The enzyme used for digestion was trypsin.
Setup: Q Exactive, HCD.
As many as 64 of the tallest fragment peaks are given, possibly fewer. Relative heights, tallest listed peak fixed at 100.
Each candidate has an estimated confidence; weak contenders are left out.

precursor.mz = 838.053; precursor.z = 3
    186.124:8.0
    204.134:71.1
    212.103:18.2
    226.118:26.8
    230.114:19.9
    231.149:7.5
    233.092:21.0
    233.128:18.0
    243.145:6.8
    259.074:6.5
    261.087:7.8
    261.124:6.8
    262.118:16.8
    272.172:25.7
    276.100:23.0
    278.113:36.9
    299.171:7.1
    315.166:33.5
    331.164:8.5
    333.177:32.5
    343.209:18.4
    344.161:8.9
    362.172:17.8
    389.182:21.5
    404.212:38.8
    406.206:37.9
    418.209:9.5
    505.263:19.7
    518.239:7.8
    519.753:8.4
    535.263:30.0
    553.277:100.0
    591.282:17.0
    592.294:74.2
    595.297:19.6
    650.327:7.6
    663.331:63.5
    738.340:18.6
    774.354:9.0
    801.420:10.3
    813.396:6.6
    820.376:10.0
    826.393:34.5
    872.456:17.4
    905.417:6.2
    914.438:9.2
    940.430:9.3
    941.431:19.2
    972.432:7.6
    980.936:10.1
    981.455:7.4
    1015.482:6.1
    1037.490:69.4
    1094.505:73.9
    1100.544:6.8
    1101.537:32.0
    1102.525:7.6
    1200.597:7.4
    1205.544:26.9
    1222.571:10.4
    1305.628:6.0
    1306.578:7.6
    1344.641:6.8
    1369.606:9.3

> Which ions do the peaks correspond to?
204.134 = y2 +GK; 333.177 = y3 +E; 404.212 = y4 +A; 505.263 = y5 +T; 592.294 = y6 +S; 663.331 = y7 +A; 826.393 = y8 +Y; 940.430 = y9 +N; 1037.490 = y10 +P; 1094.505 = y11 +G; 1222.571 = y12 +Q; 1369.606 = y13 +M[Oxidation]; 278.113 = b2 +YN; 406.206 = b3 +K; 553.277 = b4 +F; 650.327 = b5 +P; 813.396 = b6 +Y; 914.438 = b7 +T; 1015.482 = b8 +T; 738.340 = b12²⁺; 186.124 = y2-H2O; 315.166 = y3-H2O; 1205.544 = y12-NH3; 261.087 = b2-NH3; 389.182 = b3-NH3; 535.263 = b4-H2O; 212.103 = internal PN; 230.114 = internal TQ; 233.128 = internal PY-CO; 243.145 = internal NK; 261.124 = internal PY; 276.100 = internal QM[Oxidation]; 331.164 = internal TTQ; 344.161 = internal PYT-H2O; 362.172 = internal PYT

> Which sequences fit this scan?
YNKFPYTTQM[Oxidation]QGPNYASTAEGK
Probability: 99%

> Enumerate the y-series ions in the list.
y2, y3, y4, y5, y6, y7, y8, y9, y10, y11, y12 and y13.

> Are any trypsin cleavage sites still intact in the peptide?
After K3; 1 in total.

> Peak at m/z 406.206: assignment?
The peak at m/z 406.206 comes from b3, that is, the first 3 residues (YNK), charge 1+.

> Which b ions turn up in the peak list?
b2, b3, b4, b5, b6, b7, b8 and b12.